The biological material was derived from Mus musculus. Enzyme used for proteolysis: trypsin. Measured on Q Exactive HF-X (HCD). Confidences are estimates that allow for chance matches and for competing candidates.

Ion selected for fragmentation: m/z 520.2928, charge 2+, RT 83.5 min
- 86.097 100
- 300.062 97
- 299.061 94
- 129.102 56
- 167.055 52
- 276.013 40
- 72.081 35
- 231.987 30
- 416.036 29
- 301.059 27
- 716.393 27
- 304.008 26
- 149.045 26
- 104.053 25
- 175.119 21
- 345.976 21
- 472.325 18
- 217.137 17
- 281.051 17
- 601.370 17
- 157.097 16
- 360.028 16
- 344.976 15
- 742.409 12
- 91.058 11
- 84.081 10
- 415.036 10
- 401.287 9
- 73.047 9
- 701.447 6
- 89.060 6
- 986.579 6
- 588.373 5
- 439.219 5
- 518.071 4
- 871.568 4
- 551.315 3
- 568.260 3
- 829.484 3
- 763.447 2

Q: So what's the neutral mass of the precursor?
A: Evaluating 2 × (m/z − 1.00728) gives 1038.571 Da.

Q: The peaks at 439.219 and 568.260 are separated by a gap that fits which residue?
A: The two peaks differ by 129.041; this matches glutamate (E), residue mass 129.043.

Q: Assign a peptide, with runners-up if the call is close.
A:
- [Gln->pyro-Glu]-QVLDEALLR: confident

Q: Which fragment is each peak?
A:
175.119 y1
401.287 y3
472.325 y4
601.370 y5
716.393 y6
829.484 y7
439.219 b4
568.260 b5
72.081 immonium V
86.097 immonium L/I

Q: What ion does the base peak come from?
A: The ion immonium L/I accounts for m/z 86.097: the immonium ion of leucine or isoleucine.

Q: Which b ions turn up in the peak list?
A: b4 and b5.

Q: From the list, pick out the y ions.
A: y1, y3, y4, y5, y6 and y7.